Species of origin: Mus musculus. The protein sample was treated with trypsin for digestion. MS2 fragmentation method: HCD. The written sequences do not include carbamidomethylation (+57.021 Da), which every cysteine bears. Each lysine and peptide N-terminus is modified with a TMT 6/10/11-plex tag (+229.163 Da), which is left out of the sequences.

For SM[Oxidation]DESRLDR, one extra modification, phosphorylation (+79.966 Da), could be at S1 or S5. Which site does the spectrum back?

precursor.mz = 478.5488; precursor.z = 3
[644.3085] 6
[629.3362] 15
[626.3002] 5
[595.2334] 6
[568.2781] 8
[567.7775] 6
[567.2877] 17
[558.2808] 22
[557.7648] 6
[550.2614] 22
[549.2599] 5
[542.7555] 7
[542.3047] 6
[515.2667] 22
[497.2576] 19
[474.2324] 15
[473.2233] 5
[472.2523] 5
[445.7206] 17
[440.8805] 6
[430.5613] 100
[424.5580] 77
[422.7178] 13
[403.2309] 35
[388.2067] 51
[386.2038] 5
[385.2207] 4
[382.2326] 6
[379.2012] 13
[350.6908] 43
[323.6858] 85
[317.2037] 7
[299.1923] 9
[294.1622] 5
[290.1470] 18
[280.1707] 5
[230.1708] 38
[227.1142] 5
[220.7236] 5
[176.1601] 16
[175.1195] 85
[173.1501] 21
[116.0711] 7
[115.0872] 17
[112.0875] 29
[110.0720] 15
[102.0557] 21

The position is S1, as in S[Phospho]M[Oxidation]DESRLDR. The site that agrees with y5^2 at 323.6858, y6^2 at 388.2067 and y7^2 at 445.7206 is S1 and not S5.

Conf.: very strong
Annotation:
y1	175.12
y2	290.15
y3	403.23
y4^2	280.17
y5^2	323.69
y6^2	388.21
y7^2	445.72
y3-H2O	385.22
y3-NH3	386.20
y4-NH3	542.30
y5-NH3	629.34
y6-H2O^2	379.20
b3-CH4SO	595.23
SRLD internal	472.25
imm. E	102.06
imm. R-NH3	112.09
tag ion	230.17